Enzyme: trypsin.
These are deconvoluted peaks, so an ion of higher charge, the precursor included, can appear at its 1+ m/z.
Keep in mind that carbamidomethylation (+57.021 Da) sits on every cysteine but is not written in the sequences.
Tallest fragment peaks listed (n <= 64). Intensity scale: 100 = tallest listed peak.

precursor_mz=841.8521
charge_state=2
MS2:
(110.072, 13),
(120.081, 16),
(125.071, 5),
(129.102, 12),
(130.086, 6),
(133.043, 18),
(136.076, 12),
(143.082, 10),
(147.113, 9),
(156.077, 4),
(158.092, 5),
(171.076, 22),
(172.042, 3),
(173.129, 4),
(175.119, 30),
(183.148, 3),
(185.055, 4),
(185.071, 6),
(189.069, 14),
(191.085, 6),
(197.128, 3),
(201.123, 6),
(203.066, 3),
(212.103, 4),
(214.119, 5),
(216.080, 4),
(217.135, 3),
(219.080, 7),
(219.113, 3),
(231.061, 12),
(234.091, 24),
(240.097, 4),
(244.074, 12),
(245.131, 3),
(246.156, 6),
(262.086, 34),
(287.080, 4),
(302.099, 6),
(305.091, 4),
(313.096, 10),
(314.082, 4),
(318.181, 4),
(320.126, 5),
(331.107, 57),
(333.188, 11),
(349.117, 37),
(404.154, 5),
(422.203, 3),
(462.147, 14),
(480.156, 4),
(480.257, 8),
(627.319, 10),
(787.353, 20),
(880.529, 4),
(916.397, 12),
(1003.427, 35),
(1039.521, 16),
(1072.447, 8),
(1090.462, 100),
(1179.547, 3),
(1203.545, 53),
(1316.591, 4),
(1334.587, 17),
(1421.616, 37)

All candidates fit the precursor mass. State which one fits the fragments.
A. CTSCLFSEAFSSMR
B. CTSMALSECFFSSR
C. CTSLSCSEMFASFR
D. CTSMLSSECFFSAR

Option: D; peptide: CTSMLSSECFFSAR. The b and y ion matches total 5 for A, 7 for B, 7 for C and 15 for D.

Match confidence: 0.99
Explained peaks:
y9 1090.462
b3-H2O 331.107
y10 1203.545
y12 1421.616
b3 349.117
y8 1003.427
b2 262.086
y1 175.119
a2 234.091
y6 787.353
a1 133.043
y11 1334.587
Imm-F 120.081
b4-H2O 462.147
y7 916.397
b2-H2O 244.074
y3 333.188
y5 627.319
y4 480.257
y9-H2O 1072.447
int(SM) 219.080
int(LS) 201.123
y2 246.156
int(SM-CO) 191.085
int(TSM) 320.126
y1-NH3 158.092
int(LS-CO) 173.129
b4 480.156
int(ML) 245.131
int(ML-CO) 217.135